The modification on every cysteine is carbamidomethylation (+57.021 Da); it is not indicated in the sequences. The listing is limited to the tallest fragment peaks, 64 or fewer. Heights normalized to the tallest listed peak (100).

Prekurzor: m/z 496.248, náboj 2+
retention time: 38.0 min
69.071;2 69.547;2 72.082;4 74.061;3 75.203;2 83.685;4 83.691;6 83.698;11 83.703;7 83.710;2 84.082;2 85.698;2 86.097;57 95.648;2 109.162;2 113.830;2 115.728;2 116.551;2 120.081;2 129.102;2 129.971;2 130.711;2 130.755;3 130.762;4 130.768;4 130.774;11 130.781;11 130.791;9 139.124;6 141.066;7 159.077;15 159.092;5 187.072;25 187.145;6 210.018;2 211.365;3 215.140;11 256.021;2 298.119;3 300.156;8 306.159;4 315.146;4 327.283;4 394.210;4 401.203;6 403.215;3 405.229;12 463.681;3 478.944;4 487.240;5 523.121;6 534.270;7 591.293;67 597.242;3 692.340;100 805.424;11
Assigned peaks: {"y2": 306.159, "y3": 405.229, "y4": 534.270, "y5": 591.293, "y6": 692.340, "y7": 805.424, "y7^2": 403.215, "b2": 187.072, "b3": 300.156, "b4": 401.203, "y7-H2O^2": 394.210, "a2": 159.077, "precursor-H2O^2": 487.240, "IT-CO internal": 187.145, "IT internal": 215.140, "imm(V)": 72.082, "imm(T)": 74.061, "imm(L/I)": 86.097}
Ranking: {"GEITGEVRM": "probable, 90%", "GELTGEVRM": "outside chance, 10%"}
Mass alone cannot separate the I and L versions.
Modified residues: none; Calculated mass: 990.4804 Da; Matched intensity: 70%; Cleavages seen: 6 of 8; Measured neutral mass: 990.481 Da

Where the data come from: Organism: Homo sapiens. Cell pellets lysed in detergent buffer, MHC-I complexes immunoprecipitated with W6/32 beads, acid-eluted, peptides desalted on C18 stage tips; nanoLC C18 (56 or 106 min gradient) on Q Exactive HF, positive mode, top-20 DDA. Conditions of this sample: strain: hiPSC22; material: cells; treatment: interferon gamma; dose: 40 ng/mL; time: 72 hours; extract: MHC class I immunoprecipitation (W6/32). The peptides were measured without protease digestion. The instrument used was Q Exactive HF.